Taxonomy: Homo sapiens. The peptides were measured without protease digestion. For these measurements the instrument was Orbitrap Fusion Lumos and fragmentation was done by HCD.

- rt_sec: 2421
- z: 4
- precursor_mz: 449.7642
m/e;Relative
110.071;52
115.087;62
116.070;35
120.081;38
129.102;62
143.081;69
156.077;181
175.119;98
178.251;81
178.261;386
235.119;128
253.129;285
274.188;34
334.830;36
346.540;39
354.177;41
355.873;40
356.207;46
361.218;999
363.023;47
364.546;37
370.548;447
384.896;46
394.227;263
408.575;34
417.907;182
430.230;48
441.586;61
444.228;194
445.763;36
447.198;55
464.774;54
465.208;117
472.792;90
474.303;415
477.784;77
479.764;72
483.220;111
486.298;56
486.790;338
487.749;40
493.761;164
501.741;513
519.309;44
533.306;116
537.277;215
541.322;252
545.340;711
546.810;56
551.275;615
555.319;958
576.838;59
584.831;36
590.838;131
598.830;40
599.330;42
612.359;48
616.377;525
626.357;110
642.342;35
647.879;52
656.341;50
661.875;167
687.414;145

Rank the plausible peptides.
QLRVRFATHAAALSVR [almost certain, 99%]

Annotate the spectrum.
{"175.12": "y1", "274.19": "y2", "361.22": "y3", "474.30": "y4", "545.34": "y5", "616.38": "y6", "687.41": "y7", "486.79": "b8++", "555.32": "b9++", "370.55": "b9+++", "590.84": "b10++", "394.23": "b10+++", "626.36": "b11++", "417.91": "b11+++", "661.88": "b12++", "441.59": "b12+++", "477.78": "b8-H2O++", "546.81": "b9-NH3++", "115.09": "int. AA-CO", "143.08": "int. AA", "110.07": "immonium H", "120.08": "immonium F"}

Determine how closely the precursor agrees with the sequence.
The m/z calculates to 449.7655, so the error is -2.9 ppm.

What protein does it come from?
Splicing factor, proline- and glutamine-rich (SFPQ, P23246), residues 361 to 376.